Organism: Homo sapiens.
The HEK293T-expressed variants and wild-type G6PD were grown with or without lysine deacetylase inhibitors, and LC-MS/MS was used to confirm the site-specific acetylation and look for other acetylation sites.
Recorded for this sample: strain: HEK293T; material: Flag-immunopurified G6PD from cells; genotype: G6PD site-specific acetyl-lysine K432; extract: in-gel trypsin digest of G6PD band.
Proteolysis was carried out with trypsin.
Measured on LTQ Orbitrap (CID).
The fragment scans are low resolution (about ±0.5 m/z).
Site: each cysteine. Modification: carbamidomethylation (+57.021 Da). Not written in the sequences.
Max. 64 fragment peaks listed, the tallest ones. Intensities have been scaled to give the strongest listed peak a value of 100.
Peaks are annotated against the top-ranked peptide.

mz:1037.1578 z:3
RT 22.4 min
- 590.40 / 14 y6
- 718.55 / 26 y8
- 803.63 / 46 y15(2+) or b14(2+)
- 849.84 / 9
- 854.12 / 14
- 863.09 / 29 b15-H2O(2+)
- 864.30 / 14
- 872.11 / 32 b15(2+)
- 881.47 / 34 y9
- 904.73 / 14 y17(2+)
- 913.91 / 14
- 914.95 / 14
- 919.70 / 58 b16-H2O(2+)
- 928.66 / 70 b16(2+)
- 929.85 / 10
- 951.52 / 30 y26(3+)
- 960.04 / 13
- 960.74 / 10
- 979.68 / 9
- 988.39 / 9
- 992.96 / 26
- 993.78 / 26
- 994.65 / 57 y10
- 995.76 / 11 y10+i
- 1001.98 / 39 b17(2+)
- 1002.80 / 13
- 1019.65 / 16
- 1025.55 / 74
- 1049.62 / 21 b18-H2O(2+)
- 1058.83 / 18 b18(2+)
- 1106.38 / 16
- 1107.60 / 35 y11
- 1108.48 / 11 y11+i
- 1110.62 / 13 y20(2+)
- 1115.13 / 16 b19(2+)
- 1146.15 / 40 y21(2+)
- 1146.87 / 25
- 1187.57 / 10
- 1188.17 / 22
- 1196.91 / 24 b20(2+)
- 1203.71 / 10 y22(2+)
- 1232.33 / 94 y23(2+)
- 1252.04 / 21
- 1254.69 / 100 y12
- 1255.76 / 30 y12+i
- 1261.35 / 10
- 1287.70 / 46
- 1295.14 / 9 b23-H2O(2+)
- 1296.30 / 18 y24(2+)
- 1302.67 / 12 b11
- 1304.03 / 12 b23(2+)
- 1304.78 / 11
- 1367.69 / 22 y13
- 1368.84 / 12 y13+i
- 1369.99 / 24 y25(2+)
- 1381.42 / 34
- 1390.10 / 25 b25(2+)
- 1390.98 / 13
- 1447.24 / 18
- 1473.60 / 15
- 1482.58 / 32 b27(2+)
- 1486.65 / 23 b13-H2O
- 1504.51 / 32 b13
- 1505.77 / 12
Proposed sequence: EELFQGDAFHQSDTHIFIIM(diox)GASGDLAK [good, 90%]
Monoisotopic mass: 3108.4499 Da
Precursor error: +0.5 ppm
Backbone bonds with an ion: 19 of 27
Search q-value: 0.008
From protein: Glucose-6-phosphate 1-dehydrogenase (G6PD, P11413)
Organism: Homo sapiens